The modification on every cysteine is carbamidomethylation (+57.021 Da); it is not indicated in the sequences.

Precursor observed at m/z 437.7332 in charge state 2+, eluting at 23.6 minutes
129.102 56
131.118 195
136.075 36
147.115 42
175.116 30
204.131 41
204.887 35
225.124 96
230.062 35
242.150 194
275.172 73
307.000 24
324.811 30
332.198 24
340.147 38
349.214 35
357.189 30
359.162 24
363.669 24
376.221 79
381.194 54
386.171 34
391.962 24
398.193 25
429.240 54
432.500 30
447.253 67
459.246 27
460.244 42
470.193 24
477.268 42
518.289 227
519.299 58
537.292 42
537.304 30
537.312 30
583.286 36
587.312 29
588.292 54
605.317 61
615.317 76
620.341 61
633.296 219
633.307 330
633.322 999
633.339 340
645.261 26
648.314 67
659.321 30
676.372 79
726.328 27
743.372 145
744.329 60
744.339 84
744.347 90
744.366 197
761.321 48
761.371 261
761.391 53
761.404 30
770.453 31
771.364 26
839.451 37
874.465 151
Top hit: LQDAATAGK, very strong, 99%
Molecular formula: C36H63N11O14
Calculated monoisotopic mass: 873.4556 Da
Mass error: -4.3 ppm
Bonds covered: 8 of 8
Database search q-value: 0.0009
Stretches of unproven order: none
Peak assignments: 147.115 y1; 204.131 y2; 275.172 y3; 376.221 y4; 447.253 y5; 518.289 y6; 633.322 y7; 761.371 y8; 381.194 y8(2+); 242.150 b2; 129.102 y1-18; 429.240 y5-18; 615.317 y7-18; 743.372 y8-18; 744.347 y8-17; 225.124 b2-17; 340.147 b3-17; 874.465 p

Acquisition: The protease here was trypsin. The instrument was Orbitrap Fusion.